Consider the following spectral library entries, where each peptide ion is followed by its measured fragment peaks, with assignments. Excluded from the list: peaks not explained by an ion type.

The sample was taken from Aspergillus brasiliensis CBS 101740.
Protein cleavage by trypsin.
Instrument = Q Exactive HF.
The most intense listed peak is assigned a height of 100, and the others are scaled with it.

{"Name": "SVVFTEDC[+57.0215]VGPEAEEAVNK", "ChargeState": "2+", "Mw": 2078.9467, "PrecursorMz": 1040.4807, "peaks": [[159.112, 10, "a2"], [187.108, 38, "b2"], [247.145, 10, "int VF"], [261.155, 30, "y2"], [286.175, 40, "b3"], [360.221, 9, "y3"], [431.262, 22, "y4"], [433.246, 8, "b4"], [493.193, 9, "int FTED"], [689.349, 7, "y6"], [986.477, 32, "y9"], [1043.498, 100, "y10"], [1142.565, 30, "y11"], [1417.615, 28, "y13"], [1546.665, 22, "y14"], [1647.713, 20, "y15"]]}
Conf.: very strong